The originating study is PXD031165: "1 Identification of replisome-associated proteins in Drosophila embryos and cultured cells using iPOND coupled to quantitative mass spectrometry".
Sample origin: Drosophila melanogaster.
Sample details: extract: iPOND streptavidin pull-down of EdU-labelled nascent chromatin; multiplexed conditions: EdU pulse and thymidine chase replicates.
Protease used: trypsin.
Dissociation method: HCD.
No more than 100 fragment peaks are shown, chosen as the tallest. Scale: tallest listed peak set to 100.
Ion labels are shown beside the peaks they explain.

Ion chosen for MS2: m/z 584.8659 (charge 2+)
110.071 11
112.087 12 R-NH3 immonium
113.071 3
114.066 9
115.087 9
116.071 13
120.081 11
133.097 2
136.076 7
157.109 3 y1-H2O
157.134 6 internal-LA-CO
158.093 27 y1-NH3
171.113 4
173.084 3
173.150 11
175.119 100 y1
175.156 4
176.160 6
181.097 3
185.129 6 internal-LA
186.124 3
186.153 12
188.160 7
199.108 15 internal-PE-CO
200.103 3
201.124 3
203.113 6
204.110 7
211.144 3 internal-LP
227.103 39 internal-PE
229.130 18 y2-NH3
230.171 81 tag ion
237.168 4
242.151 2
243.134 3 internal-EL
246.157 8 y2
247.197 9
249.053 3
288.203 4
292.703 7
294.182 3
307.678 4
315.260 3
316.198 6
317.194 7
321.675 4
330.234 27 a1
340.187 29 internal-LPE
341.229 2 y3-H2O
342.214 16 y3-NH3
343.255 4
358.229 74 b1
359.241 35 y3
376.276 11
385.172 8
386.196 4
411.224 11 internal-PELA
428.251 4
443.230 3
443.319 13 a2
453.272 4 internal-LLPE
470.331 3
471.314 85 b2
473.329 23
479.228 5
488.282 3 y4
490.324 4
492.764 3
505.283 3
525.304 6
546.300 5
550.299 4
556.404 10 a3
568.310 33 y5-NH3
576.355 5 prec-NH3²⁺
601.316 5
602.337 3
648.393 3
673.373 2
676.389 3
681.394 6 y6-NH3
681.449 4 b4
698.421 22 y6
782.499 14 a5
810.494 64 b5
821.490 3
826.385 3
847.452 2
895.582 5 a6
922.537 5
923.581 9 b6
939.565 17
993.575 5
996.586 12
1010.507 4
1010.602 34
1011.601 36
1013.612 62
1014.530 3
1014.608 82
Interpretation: [+229.1629]-QLLPELAR
Probability: 0.99
Runners-up: -
Modified residues: a TMT 6/10/11-plex tag on the N-terminus
Monoisotopic mass: 1167.7178 Da
Precursor mass error: -0.5 ppm
Share of listed intensity explained: 58%
Backbone bonds with an ion: 6 of 7
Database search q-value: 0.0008
Protein's organism: Drosophila melanogaster
Neutral mass: 1167.717 Da